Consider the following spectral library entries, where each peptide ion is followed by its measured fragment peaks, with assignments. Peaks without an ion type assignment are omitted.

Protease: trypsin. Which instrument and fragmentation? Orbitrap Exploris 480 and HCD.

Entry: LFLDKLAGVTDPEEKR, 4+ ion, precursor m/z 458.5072
peak(120.081, 63) "imm. F";
peak(175.120, 12) "y1";
peak(233.166, 51) "a2";
peak(261.162, 13) "b2";
peak(303.215, 13) "y2";
peak(329.682, 100) "y5^2";
peak(387.195, 7) "y6^2";
peak(432.261, 15) "y3";
peak(437.714, 9) "y7^2";
peak(515.760, 7) "y9^2";
peak(524.292, 10) "y14^3";
peak(551.284, 9) "y10^2";
peak(561.302, 18) "y4";
peak(573.312, 6) "y15^3";
peak(658.356, 70) "y5";
peak(729.395, 7) "y13^2";
peak(773.376, 17) "y6";
peak(874.433, 14) "y7"
Estimated confidence: 0.99

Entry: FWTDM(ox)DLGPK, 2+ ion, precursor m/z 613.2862
peak(120.081, 55) "imm. F";
peak(129.103, 5) "y1-H2O";
peak(147.114, 2) "y1";
peak(159.092, 19) "imm. W";
peak(201.125, 21) "int(DL-CO)";
peak(226.157, 2) "y2-H2O";
peak(229.120, 23) "int(DL)";
peak(244.166, 8) "y2";
peak(301.189, 19) "y3";
peak(306.162, 50) "a2";
peak(334.157, 25) "b2";
peak(414.273, 17) "y4";
peak(437.705, 2) "y8-H2O^2";
peak(479.147, 3) "int(TDM(ox)D)";
peak(507.748, 2) "y9-CH4SO^2";
peak(529.301, 5) "y5";
peak(530.745, 4) "y9-H2O^2";
peak(539.748, 10) "y9^2";
peak(604.279, 3) "prec-H2O^2";
peak(676.336, 12) "y6";
peak(727.365, 13) "y7-CH4SO";
peak(791.365, 21) "y7";
peak(828.414, 74) "y8-CH4SO";
peak(874.409, 3) "y8-H2O";
peak(892.413, 100) "y8";
peak(1014.494, 10) "y9-CH4SO";
peak(1078.499, 12) "y9"
Estimated confidence: 0.99